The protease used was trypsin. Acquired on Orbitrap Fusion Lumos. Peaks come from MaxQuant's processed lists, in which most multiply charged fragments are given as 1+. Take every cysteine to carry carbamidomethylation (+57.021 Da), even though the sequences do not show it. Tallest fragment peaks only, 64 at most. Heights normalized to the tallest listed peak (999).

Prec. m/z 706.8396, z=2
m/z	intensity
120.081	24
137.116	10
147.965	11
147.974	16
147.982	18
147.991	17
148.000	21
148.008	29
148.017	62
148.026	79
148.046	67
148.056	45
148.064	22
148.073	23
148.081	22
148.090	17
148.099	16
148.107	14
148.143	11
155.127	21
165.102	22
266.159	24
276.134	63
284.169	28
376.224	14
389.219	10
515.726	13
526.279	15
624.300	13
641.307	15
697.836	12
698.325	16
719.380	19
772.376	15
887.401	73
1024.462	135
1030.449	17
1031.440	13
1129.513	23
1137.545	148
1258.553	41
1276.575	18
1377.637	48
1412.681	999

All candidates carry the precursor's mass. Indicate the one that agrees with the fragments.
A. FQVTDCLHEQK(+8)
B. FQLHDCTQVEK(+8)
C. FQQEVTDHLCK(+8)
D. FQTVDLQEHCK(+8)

B, that is, FQLHDCTQVEK(+8).

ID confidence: firm, 99%
Peak assignments: 120.081 [Imm-F], 137.116 [y1-H2O], 155.127 [y1], 266.159 [y2-H2O], 276.134 [b2], 284.169 [y2], 389.219 [b3], 515.726 [b8++], 526.279 [b4], 624.300 [y10-H2O++], 641.307 [b5], 697.836 [parent-H2O++], 698.325 [parent-NH3++], 772.376 [y6], 887.401 [y7], 1024.462 [y8], 1030.449 [b8], 1129.513 [b9], 1137.545 [y9], 1258.553 [b10], 1412.681 [parent]